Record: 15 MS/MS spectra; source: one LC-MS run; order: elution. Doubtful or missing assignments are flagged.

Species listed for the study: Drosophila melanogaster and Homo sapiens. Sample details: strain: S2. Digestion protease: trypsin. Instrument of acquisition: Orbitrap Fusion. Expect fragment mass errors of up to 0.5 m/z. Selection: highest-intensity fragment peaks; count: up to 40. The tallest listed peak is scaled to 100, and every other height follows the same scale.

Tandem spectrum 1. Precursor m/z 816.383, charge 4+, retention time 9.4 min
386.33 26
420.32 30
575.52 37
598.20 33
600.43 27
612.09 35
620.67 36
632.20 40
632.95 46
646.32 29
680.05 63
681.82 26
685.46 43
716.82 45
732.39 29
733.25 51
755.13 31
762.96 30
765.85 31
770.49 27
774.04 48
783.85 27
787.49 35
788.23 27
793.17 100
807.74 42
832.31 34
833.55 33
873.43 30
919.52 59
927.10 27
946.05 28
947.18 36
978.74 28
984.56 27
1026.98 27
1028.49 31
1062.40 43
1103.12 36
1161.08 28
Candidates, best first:
#1 KVSNTASTTSHM[Oxidation]TTTNSSNSSTTSVTTQQQK selected as M+1 [0.65]
#2 KVSNTASTTSHM[Oxidation]TTTNSSN[Deamidated]SSTTSVTTQQQK [0.10]
#3 KVSNTASTTSHM[Oxidation]TTTN[Deamidated]SSNSSTTSVTTQQQK [0.05]
Precursor neutral mass: 3261.503 Da (M+1 peak)
Labelled peaks (best match):
386.33 26 ?
420.32 30 ?
575.52 37 ?
598.20 33 ?
600.43 27 ?
612.09 35 ?
620.67 36 ?
632.20 40 y5
632.95 46 ?
646.32 29 ?
680.05 63 ?
681.82 26 b13++
685.46 43 b20+++
716.82 45 ?
732.39 29 b14++
733.25 51 y6
755.13 31 ?
762.96 30 ?
765.85 31 ?
770.49 27 ?
774.04 48 ?
783.85 27 y15-NH3++ or y15-H2O++
787.49 35 ?
788.23 27 ?
793.17 100 ?
807.74 42 ?
832.31 34 y7
833.55 33 ?
873.43 30 b9-NH3
919.52 59 y8
927.10 27 b18++
946.05 28 ?
947.18 36 ?
978.74 28 ?
984.56 27 ?
1026.98 27 ?
1028.49 31 ?
1062.40 43 ?
1103.12 36 ?
1161.08 28 ?

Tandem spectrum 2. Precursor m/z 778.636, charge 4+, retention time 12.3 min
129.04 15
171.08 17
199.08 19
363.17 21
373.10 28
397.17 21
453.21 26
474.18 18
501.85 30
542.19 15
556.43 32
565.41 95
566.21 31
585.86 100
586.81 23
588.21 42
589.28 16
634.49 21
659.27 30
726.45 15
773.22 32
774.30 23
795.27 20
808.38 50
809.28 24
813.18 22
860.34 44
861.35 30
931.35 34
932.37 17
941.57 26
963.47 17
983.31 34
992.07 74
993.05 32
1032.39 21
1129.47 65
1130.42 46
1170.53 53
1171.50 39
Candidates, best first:
#1 NKPRPSQPPPAPPSN[Deamidated]GSGGGTPTASNANTPTR [0.85]
Calculated monoisotopic mass: 3110.5130 Da
Backbone bonds with an ion: 17 of 31
Precursor neutral mass: 3110.515 Da
Labelled peaks:
129.04 15 ?
171.08 17 b3++
199.08 19 ?
363.17 21 ?
373.10 28 y3
397.17 21 ?
453.21 26 b8++
474.18 18 y4
501.85 30 b9++
542.19 15 b16+++
556.43 32 ?
565.41 95 y11++
566.21 31 ?
585.86 100 b11++
586.81 23 ?
588.21 42 y5
589.28 16 y5 isotope
634.49 21 b12++
659.27 30 y6
726.45 15 b14++
773.22 32 y7 or y17++
774.30 23 ?
795.27 20 ?
808.38 50 b7
809.28 24 b7 isotope
813.18 22 ?
860.34 44 y8
861.35 30 y8 isotope
931.35 34 y9
932.37 17 y9 isotope
941.57 26 b20++
963.47 17 ?
983.31 34 ?
992.07 74 b21++
993.05 32 ?
1032.39 21 y10
1129.47 65 y11
1130.42 46 y11 isotope
1170.53 53 b11
1171.50 39 b11 isotope

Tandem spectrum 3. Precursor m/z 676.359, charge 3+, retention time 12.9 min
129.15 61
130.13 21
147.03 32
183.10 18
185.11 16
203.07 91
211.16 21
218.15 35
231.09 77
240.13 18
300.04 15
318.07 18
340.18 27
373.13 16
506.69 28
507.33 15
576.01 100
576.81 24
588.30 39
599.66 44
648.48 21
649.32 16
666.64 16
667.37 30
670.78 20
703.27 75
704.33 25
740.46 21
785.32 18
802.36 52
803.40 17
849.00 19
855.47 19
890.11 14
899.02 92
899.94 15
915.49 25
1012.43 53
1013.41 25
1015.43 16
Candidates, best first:
#1 TESTEKPNKPLVN[Deamidated]GEAIAK [0.99]
Calculated monoisotopic mass: 2026.0583 Da
Backbone bonds with an ion: 10 of 18
Precursor neutral mass: 2026.055 Da
Labelled peaks:
129.15 61 y1-H2O
130.13 21 ?
147.03 32 y1
183.10 18 ?
185.11 16 ?
203.07 91 a2
211.16 21 ?
218.15 35 y2
231.09 77 b2
240.13 18 ?
300.04 15 b3-H2O
318.07 18 b3
340.18 27 ?
373.13 16 ?
506.69 28 y10++
507.33 15 ?
576.01 100 ?
576.81 24 ?
588.30 39 y6
599.66 44 y17+++
648.48 21 ?
649.32 16 ?
666.64 16 ?
667.37 30 y13-H2O++
670.78 20 ?
703.27 75 y7
704.33 25 y7 isotope
740.46 21 ?
785.32 18 y8-NH3
802.36 52 y8
803.40 17 y8 isotope
849.00 19 b16++
855.47 19 y16++
890.11 14 y17-H2O++
899.02 92 y17++
899.94 15 ?
915.49 25 y9
1012.43 53 y10
1013.41 25 y10 isotope
1015.43 16 b9

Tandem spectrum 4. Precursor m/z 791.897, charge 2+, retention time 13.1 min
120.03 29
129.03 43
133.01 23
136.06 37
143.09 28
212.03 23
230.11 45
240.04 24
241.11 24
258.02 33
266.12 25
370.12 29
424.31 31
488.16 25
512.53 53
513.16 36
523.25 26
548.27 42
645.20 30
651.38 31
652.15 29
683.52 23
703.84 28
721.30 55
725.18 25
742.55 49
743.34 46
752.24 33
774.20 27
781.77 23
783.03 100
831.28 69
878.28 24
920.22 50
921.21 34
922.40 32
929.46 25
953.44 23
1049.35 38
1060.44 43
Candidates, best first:
#1 PPASAVNN[Deamidated]SNAAAQAAK [0.65]
#2 PPASAVN[Deamidated]NSNAAAQAAK [0.15]
Localization is not certain.
Precursor neutral mass: 1581.779 Da
Labelled peaks (best match):
120.03 29 ?
129.03 43 y1-H2O
133.01 23 ?
136.06 37 ?
143.09 28 ?
212.03 23 ?
230.11 45 ?
240.04 24 ?
241.11 24 ?
258.02 33 ?
266.12 25 b3
370.12 29 ?
424.31 31 b5
488.16 25 y5
512.53 53 ?
513.16 36 ?
523.25 26 b6
548.27 42 ?
645.20 30 ?
651.38 31 ?
652.15 29 ?
683.52 23 ?
703.84 28 ?
721.30 55 ?
725.18 25 ?
742.55 49 ?
743.34 46 ?
752.24 33 b8
774.20 27 ?
781.77 23 ?
783.03 100 p-H2O++
831.28 69 y9
878.28 24 ?
920.22 50 ?
921.21 34 ?
922.40 32 ?
929.46 25 y10-NH3
953.44 23 b10
1049.35 38 ?
1060.44 43 y11

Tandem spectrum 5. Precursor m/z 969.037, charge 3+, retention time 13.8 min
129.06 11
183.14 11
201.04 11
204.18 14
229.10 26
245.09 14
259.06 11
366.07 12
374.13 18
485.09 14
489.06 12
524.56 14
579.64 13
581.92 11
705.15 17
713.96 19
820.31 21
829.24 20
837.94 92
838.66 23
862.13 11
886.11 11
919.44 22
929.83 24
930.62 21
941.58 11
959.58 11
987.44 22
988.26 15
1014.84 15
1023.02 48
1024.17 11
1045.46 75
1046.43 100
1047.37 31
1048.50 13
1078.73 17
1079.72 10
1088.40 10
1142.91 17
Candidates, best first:
#1 LDEEDEEATTN[Deamidated]GDGDHEPEDEDDAQK selected as M+1 [0.85]
Calculated monoisotopic mass: 2903.0861 Da
Backbone bonds with an ion: 7 of 25
Precursor neutral mass: 2904.089 Da (M+1 peak)
Labelled peaks:
129.06 11 y1-H2O
183.14 11 ?
201.04 11 a2
204.18 14 ?
229.10 26 b2
245.09 14 ?
259.06 11 ?
366.07 12 ?
374.13 18 ?
485.09 14 ?
489.06 12 ?
524.56 14 ?
579.64 13 ?
581.92 11 ?
705.15 17 y6
713.96 19 ?
820.31 21 y7
829.24 20 y15++
837.94 92 ?
838.66 23 ?
862.13 11 ?
886.11 11 ?
919.44 22 ?
929.83 24 b17++
930.62 21 ?
941.58 11 ?
959.58 11 ?
987.44 22 y18++
988.26 15 ?
1014.84 15 ?
1023.02 48 y19++
1024.17 11 ?
1045.46 75 ?
1046.43 100 y9
1047.37 31 y9 isotope
1048.50 13 ?
1078.73 17 ?
1079.72 10 ?
1088.40 10 ?
1142.91 17 y21-H2O++

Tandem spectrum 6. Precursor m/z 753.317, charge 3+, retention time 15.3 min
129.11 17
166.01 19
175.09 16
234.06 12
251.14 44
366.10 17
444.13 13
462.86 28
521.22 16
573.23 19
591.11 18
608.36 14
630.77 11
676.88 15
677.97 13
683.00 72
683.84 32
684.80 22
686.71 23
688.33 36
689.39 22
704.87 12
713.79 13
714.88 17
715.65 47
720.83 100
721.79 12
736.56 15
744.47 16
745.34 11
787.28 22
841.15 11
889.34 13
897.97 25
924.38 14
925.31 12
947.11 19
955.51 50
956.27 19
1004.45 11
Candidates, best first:
#1 IHDNES[Phospho]DGEEQHVDEGLVR [0.90]
Calculated monoisotopic mass: 2256.9284 Da
Backbone bonds with an ion: 9 of 18
Precursor neutral mass: 2256.929 Da
Labelled peaks:
129.11 17 ?
166.01 19 ?
175.09 16 y1
234.06 12 ?
251.14 44 b2
366.10 17 b3
444.13 13 y4
462.86 28 y8++
521.22 16 ?
573.23 19 y5
591.11 18 y10++ or b5-H2O
608.36 14 ?
630.77 11 ?
676.88 15 ?
677.97 13 ?
683.00 72 y18-H3PO4+++
683.84 32 ?
684.80 22 ?
686.71 23 ?
688.33 36 y6
689.39 22 ?
704.87 12 ?
713.79 13 ?
714.88 17 ?
715.65 47 y18+++
720.83 100 p-H3PO4+++
721.79 12 ?
736.56 15 b12++ or b13-H3PO4++
744.47 16 ?
745.34 11 ?
787.28 22 y7
841.15 11 ?
889.34 13 ?
897.97 25 y16-H3PO4++
924.38 14 y8
925.31 12 ?
947.11 19 y16++
955.51 50 y17-H3PO4++
956.27 19 ?
1004.45 11 y17++

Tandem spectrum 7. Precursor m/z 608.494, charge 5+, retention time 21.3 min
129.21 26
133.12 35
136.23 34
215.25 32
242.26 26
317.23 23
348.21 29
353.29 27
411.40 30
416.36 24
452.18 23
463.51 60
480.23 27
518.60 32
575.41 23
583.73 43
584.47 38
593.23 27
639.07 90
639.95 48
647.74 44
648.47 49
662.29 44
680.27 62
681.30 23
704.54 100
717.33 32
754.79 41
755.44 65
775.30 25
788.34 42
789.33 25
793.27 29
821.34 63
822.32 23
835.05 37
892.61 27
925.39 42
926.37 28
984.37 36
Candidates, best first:
#1 EC[Carbamidomethyl]AHLSLN[Deamidated]GASNDC[Carbamidomethyl]TLQLQHAATELRK [0.85]
Calculated monoisotopic mass: 3037.4346 Da
Backbone bonds with an ion: 11 of 26
Precursor neutral mass: 3037.434 Da
Labelled peaks:
129.21 26 ?
133.12 35 ?
136.23 34 ?
215.25 32 ?
242.26 26 ?
317.23 23 ?
348.21 29 ?
353.29 27 ?
411.40 30 ?
416.36 24 y3
452.18 23 ?
463.51 60 b8++ or y8++
480.23 27 b4-H2O
518.60 32 ?
575.41 23 ?
583.73 43 y10++
584.47 38 ?
593.23 27 b5-H2O
639.07 90 ?
639.95 48 ?
647.74 44 y11++
648.47 49 ?
662.29 44 y17+++
680.27 62 ?
681.30 23 ?
704.54 100 y12++
717.33 32 y6
754.79 41 y13++
755.44 65 ?
775.30 25 ?
788.34 42 y7
789.33 25 y7 isotope
793.27 29 b7-H2O
821.34 63 ?
822.32 23 ?
835.05 37 y14++
892.61 27 y15++
925.39 42 y8
926.37 28 ?
984.37 36 ?

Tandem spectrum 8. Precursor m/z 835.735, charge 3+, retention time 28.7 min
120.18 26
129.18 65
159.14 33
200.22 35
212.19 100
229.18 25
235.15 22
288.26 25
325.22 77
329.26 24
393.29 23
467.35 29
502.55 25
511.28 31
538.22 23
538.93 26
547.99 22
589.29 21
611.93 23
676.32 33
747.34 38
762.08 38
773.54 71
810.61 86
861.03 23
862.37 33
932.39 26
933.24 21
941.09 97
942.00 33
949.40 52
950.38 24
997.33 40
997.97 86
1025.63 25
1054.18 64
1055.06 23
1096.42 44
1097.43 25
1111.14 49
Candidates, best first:
#1 DAPNLIC[Carbamidomethyl]TPHAAFFSDASATELR selected as M+1 [0.99]
Calculated monoisotopic mass: 2503.1802 Da
Backbone bonds with an ion: 15 of 22
Precursor neutral mass: 2504.183 Da (M+1 peak)
Labelled peaks:
120.18 26 F immonium
129.18 65 ?
159.14 33 a2
200.22 35 ?
212.19 100 ?
229.18 25 ?
235.15 22 ?
288.26 25 y2
325.22 77 ?
329.26 24 ?
393.29 23 ?
467.35 29 ?
502.55 25 ?
511.28 31 b5
538.22 23 ?
538.93 26 ?
547.99 22 ?
589.29 21 y5
611.93 23 ?
676.32 33 y6
747.34 38 y7
762.08 38 y14++
773.54 71 y21+++
810.61 86 y15++
861.03 23 y16++
862.37 33 y8
932.39 26 ?
933.24 21 ?
941.09 97 y17++
942.00 33 ?
949.40 52 y9
950.38 24 y9 isotope
997.33 40 ?
997.97 86 y18++
1025.63 25 ?
1054.18 64 y19++
1055.06 23 ?
1096.42 44 y10
1097.43 25 y10 isotope
1111.14 49 y20++

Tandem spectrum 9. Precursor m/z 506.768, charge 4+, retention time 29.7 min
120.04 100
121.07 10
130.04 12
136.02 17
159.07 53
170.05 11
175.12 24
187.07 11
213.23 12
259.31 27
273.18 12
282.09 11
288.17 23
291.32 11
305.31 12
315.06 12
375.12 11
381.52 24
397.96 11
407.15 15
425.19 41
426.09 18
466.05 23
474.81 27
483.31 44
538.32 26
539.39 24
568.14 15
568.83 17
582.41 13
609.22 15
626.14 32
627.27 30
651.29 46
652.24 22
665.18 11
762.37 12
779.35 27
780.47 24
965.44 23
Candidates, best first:
#1 M[Oxidation]LHQTFN[Deamidated]GIWQLLHIR [0.90]
Calculated monoisotopic mass: 2023.0462 Da
Backbone bonds with an ion: 9 of 15
Precursor neutral mass: 2023.043 Da
Labelled peaks:
120.04 100 F immonium
121.07 10 ?
130.04 12 ?
136.02 17 ?
159.07 53 W immonium
170.05 11 ?
175.12 24 y1
187.07 11 ?
213.23 12 y3++
259.31 27 ?
273.18 12 ?
282.09 11 ?
288.17 23 y2
291.32 11 ?
305.31 12 ?
315.06 12 ?
375.12 11 ?
381.52 24 ?
397.96 11 ?
407.15 15 y3-H2O
425.19 41 y3
426.09 18 ?
466.05 23 ?
474.81 27 ?
483.31 44 y7++
538.32 26 y4
539.39 24 ?
568.14 15 ?
568.83 17 y9++
582.41 13 ?
609.22 15 b5-H2O
626.14 32 y10++
627.27 30 ?
651.29 46 y5
652.24 22 y5 isotope
665.18 11 ?
762.37 12 y6-NH3
779.35 27 y6
780.47 24 ?
965.44 23 y7

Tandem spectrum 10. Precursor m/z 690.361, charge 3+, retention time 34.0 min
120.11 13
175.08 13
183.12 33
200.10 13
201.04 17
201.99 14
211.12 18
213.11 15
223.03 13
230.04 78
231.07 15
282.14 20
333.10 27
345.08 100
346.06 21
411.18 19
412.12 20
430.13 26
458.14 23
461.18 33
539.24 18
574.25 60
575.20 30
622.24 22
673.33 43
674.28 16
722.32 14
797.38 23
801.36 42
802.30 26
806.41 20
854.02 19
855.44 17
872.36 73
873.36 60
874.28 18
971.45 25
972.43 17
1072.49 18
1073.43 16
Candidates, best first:
#1 NDDIPIAEQTVAQVLQSAR selected as M+1 [0.99]
Calculated monoisotopic mass: 2067.0596 Da
Backbone bonds with an ion: 12 of 18
Precursor neutral mass: 2068.061 Da (M+1 peak)
Labelled peaks:
120.11 13 ?
175.08 13 y1
183.12 33 ?
200.10 13 ?
201.04 17 ?
201.99 14 ?
211.12 18 ?
213.11 15 ?
223.03 13 ?
230.04 78 b2
231.07 15 ?
282.14 20 ?
333.10 27 y3
345.08 100 b3
346.06 21 ?
411.18 19 ?
412.12 20 ?
430.13 26 a4
458.14 23 b4
461.18 33 y4
539.24 18 ?
574.25 60 y5
575.20 30 y5 isotope
622.24 22 ?
673.33 43 y6
674.28 16 y6 isotope
722.32 14 b7-NH3
797.38 23 y15-NH3++ or y15-H2O++
801.36 42 y7
802.30 26 y7 isotope
806.41 20 y15++
854.02 19 ?
855.44 17 y8-NH3
872.36 73 y8
873.36 60 ?
874.28 18 ?
971.45 25 y9
972.43 17 y9 isotope
1072.49 18 y10
1073.43 16 ?

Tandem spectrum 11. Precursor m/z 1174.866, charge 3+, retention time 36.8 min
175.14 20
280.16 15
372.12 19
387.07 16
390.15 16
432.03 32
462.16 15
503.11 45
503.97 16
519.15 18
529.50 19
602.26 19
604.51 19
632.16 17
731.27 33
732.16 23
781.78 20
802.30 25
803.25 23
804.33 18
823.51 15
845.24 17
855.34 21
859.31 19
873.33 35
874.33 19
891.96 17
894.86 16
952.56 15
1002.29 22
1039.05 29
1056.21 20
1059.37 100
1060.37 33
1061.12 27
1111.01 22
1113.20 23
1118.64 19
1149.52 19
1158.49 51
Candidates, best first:
#1 ATGAAFITSLTNM[Oxidation]DGEESFDASMVGEAAEVAQER selected as M+1 [0.60]
#2 ATGAAFITSLTNMDGEESFDASM[Oxidation]VGEAAEVAQER selected as M+1 [0.25]
Localization is not certain.
Precursor neutral mass: 3521.576 Da (M+1 peak)
Labelled peaks (best match):
175.14 20 y1
280.16 15 ?
372.12 19 b5
387.07 16 ?
390.15 16 ?
432.03 32 y3
462.16 15 ?
503.11 45 y4
503.97 16 y4 isotope
519.15 18 b6
529.50 19 ?
602.26 19 y5
604.51 19 ?
632.16 17 b7
731.27 33 y6
732.16 23 ?
781.78 20 y15++
802.30 25 y7
803.25 23 ?
804.33 18 ?
823.51 15 ?
845.24 17 ?
855.34 21 y8-H2O or y16++
859.31 19 ?
873.33 35 y8
874.33 19 y8 isotope
891.96 17 ?
894.86 16 ?
952.56 15 ?
1002.29 22 y9
1039.05 29 ?
1056.21 20 y20++
1059.37 100 y10
1060.37 33 y10 isotope
1061.12 27 ?
1111.01 22 ?
1113.20 23 ?
1118.64 19 ?
1149.52 19 ?
1158.49 51 y11

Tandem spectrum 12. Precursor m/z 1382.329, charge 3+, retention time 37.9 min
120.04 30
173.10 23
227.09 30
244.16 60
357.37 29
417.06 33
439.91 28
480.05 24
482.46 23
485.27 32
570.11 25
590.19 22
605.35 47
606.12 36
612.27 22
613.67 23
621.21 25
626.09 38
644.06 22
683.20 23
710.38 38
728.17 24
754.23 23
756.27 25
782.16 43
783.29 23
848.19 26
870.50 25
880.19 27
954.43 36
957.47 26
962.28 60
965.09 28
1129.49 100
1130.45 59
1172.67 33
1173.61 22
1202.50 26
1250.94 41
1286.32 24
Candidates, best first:
#1 TAALETLSESAGPTDLENELANLN[Deamidated]GSEEGPGLDELSTLER selected as M+1 [0.30]
#2 TAALETLSESAGPTDLENELANLNGSEEGPGLDELSTLER selected as M+2 [0.20]
#3 TAALETLSESAGPTDLENELAN[Deamidated]LNGSEEGPGLDELSTLER selected as M+1 [0.05]
Deamidation and a 13C precursor both add about 1 Da.
Precursor neutral mass: 4143.965 Da (M+1 peak)
Labelled peaks (best match):
120.04 30 ?
173.10 23 b2
227.09 30 ?
244.16 60 b3
357.37 29 b4
417.06 33 y3
439.91 28 ?
480.05 24 ?
482.46 23 ?
485.27 32 ?
570.11 25 ?
590.19 22 ?
605.35 47 y5
606.12 36 ?
612.27 22 ?
613.67 23 ?
621.21 25 ?
626.09 38 ?
644.06 22 y12++
683.20 23 ?
710.38 38 ?
728.17 24 ?
754.23 23 ?
756.27 25 ?
782.16 43 ?
783.29 23 ?
848.19 26 ?
870.50 25 ?
880.19 27 ?
954.43 36 ?
957.47 26 ?
962.28 60 y8
965.09 28 ?
1129.49 100 ?
1130.45 59 ?
1172.67 33 y22++
1173.61 22 ?
1202.50 26 ?
1250.94 41 ?
1286.32 24 ?

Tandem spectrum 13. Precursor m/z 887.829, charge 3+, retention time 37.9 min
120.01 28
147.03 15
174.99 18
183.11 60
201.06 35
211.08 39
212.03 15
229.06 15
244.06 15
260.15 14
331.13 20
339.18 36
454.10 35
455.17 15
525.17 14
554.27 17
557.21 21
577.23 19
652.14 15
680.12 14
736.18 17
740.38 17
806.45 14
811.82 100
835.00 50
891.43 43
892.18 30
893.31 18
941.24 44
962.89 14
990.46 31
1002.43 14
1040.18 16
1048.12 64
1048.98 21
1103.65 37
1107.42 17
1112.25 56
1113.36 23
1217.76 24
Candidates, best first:
#1 EVPLQDVVIN[Deamidated]GHPNFIPYALLALK [0.70]
#2 EVPLQDVVINGHPN[Deamidated]FIPYALLALK [0.05]
Localization is not certain.
Precursor neutral mass: 2660.465 Da
Labelled peaks (best match):
120.01 28 F immonium
147.03 15 y1
174.99 18 ?
183.11 60 ?
201.06 35 a2
211.08 39 b2-H2O
212.03 15 ?
229.06 15 b2
244.06 15 ?
260.15 14 y2
331.13 20 y3
339.18 36 ?
454.10 35 ?
455.17 15 ?
525.17 14 ?
554.27 17 ?
557.21 21 y5 or y15+++
577.23 19 ?
652.14 15 b12++
680.12 14 ?
736.18 17 ?
740.38 17 ?
806.45 14 ?
811.82 100 y22+++
835.00 50 y15++
891.43 43 y16++
892.18 30 ?
893.31 18 ?
941.24 44 y17++
962.89 14 ?
990.46 31 y18++
1002.43 14 ?
1040.18 16 ?
1048.12 64 y19++
1048.98 21 ?
1103.65 37 ?
1107.42 17 ?
1112.25 56 y20++
1113.36 23 ?
1217.76 24 ?

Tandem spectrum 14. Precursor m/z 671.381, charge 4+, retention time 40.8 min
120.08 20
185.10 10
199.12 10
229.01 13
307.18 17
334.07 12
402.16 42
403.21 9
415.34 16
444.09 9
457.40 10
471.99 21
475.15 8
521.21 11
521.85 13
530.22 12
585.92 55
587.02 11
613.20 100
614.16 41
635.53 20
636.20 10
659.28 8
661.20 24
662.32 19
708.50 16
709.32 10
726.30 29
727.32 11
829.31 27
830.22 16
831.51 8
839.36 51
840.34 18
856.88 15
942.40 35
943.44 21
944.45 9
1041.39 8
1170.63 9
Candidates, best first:
#1 PVHPVMPALVEVFVNTLIIPNPTGK [0.99]
Calculated monoisotopic mass: 2681.4979 Da
Backbone bonds with an ion: 12 of 24
Precursor neutral mass: 2681.495 Da
Labelled peaks:
120.08 20 F immonium
185.10 10 ?
199.12 10 ?
229.01 13 ?
307.18 17 y6++
334.07 12 b3
402.16 42 y4
403.21 9 y4 isotope
415.34 16 b8++
444.09 9 ?
457.40 10 ?
471.99 21 b9++
475.15 8 ?
521.21 11 b10++
521.85 13 ?
530.22 12 b5
585.92 55 b11++
587.02 11 ?
613.20 100 y6
614.16 41 y6 isotope
635.53 20 b12++
636.20 10 ?
659.28 8 ?
661.20 24 b6
662.32 19 ?
708.50 16 ?
709.32 10 ?
726.30 29 y7
727.32 11 y7 isotope
829.31 27 b8
830.22 16 b8 isotope
831.51 8 ?
839.36 51 y8
840.34 18 y8 isotope
856.88 15 ?
942.40 35 b9
943.44 21 b9 isotope
944.45 9 ?
1041.39 8 b10
1170.63 9 b11

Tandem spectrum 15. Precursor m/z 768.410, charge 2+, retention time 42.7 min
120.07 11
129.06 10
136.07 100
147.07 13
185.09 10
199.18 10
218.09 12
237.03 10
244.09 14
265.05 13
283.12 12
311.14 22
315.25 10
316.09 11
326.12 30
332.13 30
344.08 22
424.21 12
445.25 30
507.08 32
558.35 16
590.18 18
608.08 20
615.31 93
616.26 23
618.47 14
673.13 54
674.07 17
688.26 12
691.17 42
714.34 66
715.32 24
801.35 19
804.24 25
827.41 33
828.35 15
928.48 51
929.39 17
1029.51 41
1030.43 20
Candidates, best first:
#1 C[Pyro-carbamidomethyl]TVYTTLVGLLNAK [0.70]
Precursor neutral mass: 1534.805 Da
Labelled peaks:
120.07 11 ?
129.06 10 y1-H2O
136.07 100 Y immonium
147.07 13 y1
185.09 10 ?
199.18 10 ?
218.09 12 y2
237.03 10 ?
244.09 14 ?
265.05 13 ?
283.12 12 ?
311.14 22 ?
315.25 10 ?
316.09 11 a3
326.12 30 b3-H2O
332.13 30 y3
344.08 22 b3
424.21 12 ?
445.25 30 y4
507.08 32 b4
558.35 16 y5
590.18 18 b5-H2O
608.08 20 b5
615.31 93 y6
616.26 23 y6 isotope
618.47 14 ?
673.13 54 ?
674.07 17 ?
688.26 12 ?
691.17 42 b6-H2O
714.34 66 y7
715.32 24 y7 isotope
801.35 19 ?
804.24 25 b7-H2O
827.41 33 y8
828.35 15 y8 isotope
928.48 51 y9
929.39 17 y9 isotope
1029.51 41 y10
1030.43 20 y10 isotope